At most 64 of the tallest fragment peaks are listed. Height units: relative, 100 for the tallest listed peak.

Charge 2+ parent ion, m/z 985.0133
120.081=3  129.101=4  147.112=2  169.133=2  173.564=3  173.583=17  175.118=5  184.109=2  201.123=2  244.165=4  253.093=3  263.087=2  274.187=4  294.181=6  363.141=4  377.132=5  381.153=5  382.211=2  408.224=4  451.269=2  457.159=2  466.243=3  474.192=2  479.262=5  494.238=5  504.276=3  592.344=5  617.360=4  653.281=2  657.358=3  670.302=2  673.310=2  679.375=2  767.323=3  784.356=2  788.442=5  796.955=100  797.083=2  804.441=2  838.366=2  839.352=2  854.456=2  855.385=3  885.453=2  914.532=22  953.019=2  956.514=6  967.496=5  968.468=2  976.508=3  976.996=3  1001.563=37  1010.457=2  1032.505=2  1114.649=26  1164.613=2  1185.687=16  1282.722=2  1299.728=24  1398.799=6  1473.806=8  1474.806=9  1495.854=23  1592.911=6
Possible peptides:
  LC[Methylthio]NPPVNAISPTVITEVR (near certain)
Modifications: methylthio (MMTS) blocking on C2; Taxon: Mus musculus; Order not fixed by the main ion series: L1-C2, P11-V13, T15-E16
Ions assigned: 175.118 [y1] | 201.123 [int IS] | 263.087 [b2] | 274.187 [y2] | 294.181 [int PPV] | 377.132 [b3] | 382.211 [int PVNA] | 408.224 [int NPPV] | 457.159 [b4-NH3] | 474.192 [b4] | 479.262 [int PPVNA] | 504.276 [y4] | 592.344 [int PPVNAI] | 617.360 [y5] | 653.281 [b6-NH3] | 670.302 [b6] | 767.323 [b7-NH3] | 784.356 [b7] | 788.442 [y15-NH3^2+] | 796.955 [y15^2+] | 838.366 [b8-NH3] | 855.385 [b8] | 914.532 [y8] | 968.468 [b9] | 976.508 [prec-NH3^2+] | 1001.563 [y9] | 1114.649 [y10] | 1185.687 [y11] | 1282.722 [y12-NH3] | 1299.728 [y12] | 1398.799 [y13] | 1495.854 [y14] | 1592.911 [y15]

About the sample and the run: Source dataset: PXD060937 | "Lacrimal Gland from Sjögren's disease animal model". Organism(s): Mus musculus. Sample details: material: lacrimal gland; strain: BALB/c; health: healthy control; time: 38 weeks of age; extract: urea lysate, S-Trap tryptic digest. Peptides were generated by digestion with trypsin. Recorded with HCD fragmentation (instrument: Orbitrap Fusion ETD).